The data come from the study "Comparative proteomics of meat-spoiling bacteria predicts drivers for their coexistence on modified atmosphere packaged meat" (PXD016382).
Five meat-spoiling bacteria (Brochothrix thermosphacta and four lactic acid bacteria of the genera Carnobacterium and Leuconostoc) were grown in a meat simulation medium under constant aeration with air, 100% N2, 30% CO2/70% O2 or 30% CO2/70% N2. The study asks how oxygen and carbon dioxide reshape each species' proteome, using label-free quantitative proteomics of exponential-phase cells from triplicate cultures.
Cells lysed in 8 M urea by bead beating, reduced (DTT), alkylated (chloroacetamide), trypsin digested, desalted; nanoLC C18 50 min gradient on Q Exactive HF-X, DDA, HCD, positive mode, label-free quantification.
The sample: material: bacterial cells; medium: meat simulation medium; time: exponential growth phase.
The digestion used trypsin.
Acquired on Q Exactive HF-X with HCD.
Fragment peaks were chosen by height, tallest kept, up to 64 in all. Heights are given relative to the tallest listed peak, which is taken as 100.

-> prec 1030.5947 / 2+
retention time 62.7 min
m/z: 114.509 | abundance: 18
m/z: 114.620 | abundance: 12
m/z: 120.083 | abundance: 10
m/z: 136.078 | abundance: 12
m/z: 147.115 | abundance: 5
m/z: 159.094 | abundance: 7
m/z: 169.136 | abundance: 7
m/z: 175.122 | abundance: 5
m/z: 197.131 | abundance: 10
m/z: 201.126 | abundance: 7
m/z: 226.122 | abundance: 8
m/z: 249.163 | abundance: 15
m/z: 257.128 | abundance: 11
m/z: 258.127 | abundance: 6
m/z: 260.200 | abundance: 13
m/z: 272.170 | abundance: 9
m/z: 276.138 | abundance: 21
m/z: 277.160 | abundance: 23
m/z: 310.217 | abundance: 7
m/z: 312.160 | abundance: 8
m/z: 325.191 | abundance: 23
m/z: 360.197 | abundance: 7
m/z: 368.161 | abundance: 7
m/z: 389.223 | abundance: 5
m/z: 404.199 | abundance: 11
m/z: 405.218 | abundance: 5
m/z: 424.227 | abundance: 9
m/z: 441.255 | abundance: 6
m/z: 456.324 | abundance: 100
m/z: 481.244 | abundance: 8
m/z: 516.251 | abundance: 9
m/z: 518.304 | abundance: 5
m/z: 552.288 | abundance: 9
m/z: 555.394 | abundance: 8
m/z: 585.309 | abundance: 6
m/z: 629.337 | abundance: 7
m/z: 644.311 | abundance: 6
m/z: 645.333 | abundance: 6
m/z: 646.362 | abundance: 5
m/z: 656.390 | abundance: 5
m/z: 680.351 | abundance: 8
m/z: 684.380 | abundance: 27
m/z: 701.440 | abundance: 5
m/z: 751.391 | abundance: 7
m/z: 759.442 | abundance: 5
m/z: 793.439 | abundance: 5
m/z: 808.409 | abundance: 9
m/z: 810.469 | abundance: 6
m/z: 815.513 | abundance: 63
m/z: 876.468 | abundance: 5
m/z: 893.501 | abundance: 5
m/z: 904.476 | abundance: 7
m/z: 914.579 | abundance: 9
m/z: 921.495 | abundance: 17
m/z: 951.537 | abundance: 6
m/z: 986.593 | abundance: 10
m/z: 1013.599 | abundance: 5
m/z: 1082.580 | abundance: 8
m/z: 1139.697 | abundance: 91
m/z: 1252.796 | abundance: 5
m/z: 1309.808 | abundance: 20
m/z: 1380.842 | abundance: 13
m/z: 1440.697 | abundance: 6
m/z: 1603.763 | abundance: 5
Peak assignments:
| m/z | ion |
|---|---|
| 147.12 | y1 +K |
| 260.20 | y2 +L |
| 456.32 | y4 +PV |
| 555.39 | y5 +V |
| 815.51 | y7 +PY |
| 914.58 | y8 +V |
| 1139.70 | y10 +PQ |
| 1309.81 | y12 +GL |
| 1380.84 | y13 +A |
| 277.16 | b2 +YL |
| 424.23 | b3 +F |
| 552.29 | b4 +Q |
| 680.35 | b5 +Q |
| 751.39 | b6 +A |
| 808.41 | b7 +G |
| 921.50 | b8 +L |
| 810.47 | y15-NH3 2+ |
| 904.48 | b8-NH3 |
| 249.16 | a2 |
| 893.50 | a8 |
| 169.14 | VP-CO internal |
| 197.13 | VP internal |
| 226.12 | PQ internal |
| 257.13 | QQ internal |
| 276.14 | FQ internal |
| 310.22 | PVL internal |
| 325.19 | PQV internal |
| 360.20 | VPY internal |
| 389.22 | LFQ internal |
| 404.20 | FQQ internal |
| 585.31 | PQVPY internal |
| 684.38 | PQVPYV internal |
| 120.08 | imm. F |
| 136.08 | imm. Y |
First choice: YLFQQAGLPQVPYVPVLK
Probability correct: 99%
PTMs: none | Calculated monoisotopic mass: 2059.1506 Da | Precursor error: +11.7 ppm | Backbone bonds with an ion: 13 of 17 | From protein: D-alanine--D-alanine ligase (ddl, A0A5F0MGW6)
Likely co-fragmented peptide: TVAWYDNEMSYTAQLIR [z=2] - y1 175.12, b2 201.13, y6 701.44, y8 951.54, y9 1082.58, y12 1440.70, y13 1603.76